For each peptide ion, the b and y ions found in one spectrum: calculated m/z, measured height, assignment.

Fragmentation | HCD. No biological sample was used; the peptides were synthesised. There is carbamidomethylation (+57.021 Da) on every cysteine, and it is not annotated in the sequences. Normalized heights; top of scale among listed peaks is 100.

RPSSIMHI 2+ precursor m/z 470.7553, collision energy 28
132.1019 3 y1+
269.1608 31 y2+
392.7047 1 y7++
400.2013 4 y3+
405.2080 24 b7++
428.2252 3 b4+
541.3093 22 b5+
672.3497 100 b6+
687.3494 1 y6+
784.4022 4 y7+
809.4087 11 b7+

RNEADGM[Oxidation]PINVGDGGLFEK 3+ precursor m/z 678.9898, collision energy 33
147.1128 8 y1+
236.1192 1 b4++
276.1554 4 y2+
293.6326 2 b5++
322.1433 5 b6++
395.6610 16 b7++
400.1939 5 b3+
423.2238 10 y3+
471.2310 3 b4+
500.7295 3 b9++
536.3079 3 y4+
586.2579 11 b5+
593.3293 4 y5+
607.2852 5 b11++
623.3273 5 y12++
643.2794 46 b6+
650.3508 16 y6+
765.3777 8 y7+
790.3148 100 b7+
822.3992 37 y8+
880.4070 2 b17++
921.4677 13 y9+
1000.4517 5 b9+
1035.5105 36 y10+
1114.4946 3 b10+
1148.5946 3 y11+
1245.6473 4 y12+

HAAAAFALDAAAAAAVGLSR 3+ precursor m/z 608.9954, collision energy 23
175.1190 5 y1+
209.1033 1 b2+
262.1510 12 y2+
320.6637 8 b7++
351.1775 1 b4+
372.7218 1 y8++
375.2350 15 y3+
377.2057 18 b8++
408.2403 2 y9++
422.2146 3 b5+
432.2565 55 y4+
434.7192 38 b9++
443.7589 2 y10++
470.2378 80 b10++
479.2774 1 y11++
505.7563 100 b11++
531.3250 40 y5+
541.2749 92 b12++
569.2831 9 b6+
576.7935 75 b13++
602.3621 54 y6+
612.3120 62 b14++
640.3202 20 b7+
647.8306 39 b15++
673.3992 60 y7+
697.3647 8 b16++
725.8755 6 b17++
744.4363 57 y8+
753.4042 6 b8+
782.4175 1 b18++
815.4734 40 y9+
868.4312 10 b9+
886.5105 17 y10+
939.4683 7 b10+
957.5476 4 y11+
1010.5054 6 b11+
1072.5746 5 y12+
1081.5425 3 b12+
1294.6538 1 b15+